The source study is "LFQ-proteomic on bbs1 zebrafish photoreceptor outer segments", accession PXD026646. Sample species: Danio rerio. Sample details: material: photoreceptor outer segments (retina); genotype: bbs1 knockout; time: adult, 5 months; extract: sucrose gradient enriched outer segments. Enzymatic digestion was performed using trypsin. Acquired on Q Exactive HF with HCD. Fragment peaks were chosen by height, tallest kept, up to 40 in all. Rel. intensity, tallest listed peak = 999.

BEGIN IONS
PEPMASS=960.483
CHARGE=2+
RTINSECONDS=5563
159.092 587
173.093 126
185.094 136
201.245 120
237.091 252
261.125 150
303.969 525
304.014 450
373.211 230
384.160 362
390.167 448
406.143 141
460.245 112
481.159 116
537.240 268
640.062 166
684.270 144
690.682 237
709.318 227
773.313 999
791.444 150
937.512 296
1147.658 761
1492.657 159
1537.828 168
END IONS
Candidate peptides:
1) NNKPQLLEPIPYEFM[Oxidation]A [high]
Modified residues: oxidation on M15 | Formula: C88H134N20O26S | Intensity explained: 53% | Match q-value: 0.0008 | Source protein: Large ribosomal subunit protein eL21 (rpl21, Q6IQQ0) | Organism: Danio rerio | Observed mass: 1918.951 Da | Stretches of unproven order: N1-E8, P9-I10, P11-E13, M15-A16
Annotation: y2 237.09, y3 384.16, y6 773.31, b8 937.51, b10 1147.66, y2-CH4SO 173.09, y6-CH4SO 709.32, b7-NH3 791.44, internal PY 261.13, internal PYE 390.17, internal PYEFM[Oxidation] 684.27